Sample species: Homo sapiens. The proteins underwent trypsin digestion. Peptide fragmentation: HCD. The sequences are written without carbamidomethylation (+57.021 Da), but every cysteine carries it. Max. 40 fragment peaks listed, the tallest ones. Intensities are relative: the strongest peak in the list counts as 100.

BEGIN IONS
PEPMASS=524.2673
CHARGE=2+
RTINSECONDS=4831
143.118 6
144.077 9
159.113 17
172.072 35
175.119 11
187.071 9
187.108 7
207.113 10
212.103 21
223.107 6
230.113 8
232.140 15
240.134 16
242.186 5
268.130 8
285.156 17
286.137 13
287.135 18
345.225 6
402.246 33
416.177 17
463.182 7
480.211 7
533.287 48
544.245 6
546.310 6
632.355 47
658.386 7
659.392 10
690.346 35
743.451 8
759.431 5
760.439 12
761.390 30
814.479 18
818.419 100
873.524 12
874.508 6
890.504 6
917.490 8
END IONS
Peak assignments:
175.119  y1 +R
232.140  y2 +G
345.225  y3 +I
402.246  y4 +G
533.287  y5 +M
632.355  y6 +V
761.390  y7 +E
818.419  y8 +G
917.490  y9 +V
230.113  b2 +[Carbamyl]-SV
287.135  b3 +G
416.177  b4 +E
212.103  b2-H2O
187.071  int(GE)
Possible peptides:
1. [Carbamyl]-SVGEVMGIGR: 0.99
Elemental formula: C42H74N14O15S
Monoisotopic mass: 1046.5179 Da
Precursor error: +2.1 ppm
From protein: Multifunctional protein CAD (CAD, P27708)
Position in protein: 761-770
Protein's organism: Homo sapiens
Measured neutral mass: 1046.520 Da
Residues whose order the peaks leave open: none